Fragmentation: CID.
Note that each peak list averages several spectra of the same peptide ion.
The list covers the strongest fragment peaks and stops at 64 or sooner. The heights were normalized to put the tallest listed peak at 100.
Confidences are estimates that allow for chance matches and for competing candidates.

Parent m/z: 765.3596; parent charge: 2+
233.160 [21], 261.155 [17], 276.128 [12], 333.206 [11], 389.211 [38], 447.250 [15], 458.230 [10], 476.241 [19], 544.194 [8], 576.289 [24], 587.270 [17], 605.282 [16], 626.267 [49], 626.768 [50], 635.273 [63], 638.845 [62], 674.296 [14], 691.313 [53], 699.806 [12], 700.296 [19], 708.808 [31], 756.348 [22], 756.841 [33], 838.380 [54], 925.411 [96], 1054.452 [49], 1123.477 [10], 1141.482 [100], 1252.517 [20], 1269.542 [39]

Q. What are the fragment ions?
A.
y(3) 333.206
y(4) 447.250
y(5) 576.289
y(6) 691.313
y(7) 838.380
y(8) 925.411
y(9) 1054.452
y(10) 1141.482
y(11) 1269.542
y(11)(2+) 635.273
y(12)(2+) 708.808
b(2) 261.155
b(3) 389.211
b(4) 476.241
b(5) 605.282
y(10)-H2O 1123.477
y(11)-NH3 1252.517
y(11)-H2O(2+) 626.267
y(12)-H2O(2+) 699.806
y(12)-NH3(2+) 700.296
b(4)-H2O 458.230
b(5)-H2O 587.270
b(6)-H2O 674.296
a(2) 233.160
parent-H2O(2+) 756.348
parent-NH3(2+) 756.841
int. FQ 276.128
y(11)-H2O(2+) iso1 626.768

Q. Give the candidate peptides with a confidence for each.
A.
#1 LFQSESFDENSVK	99%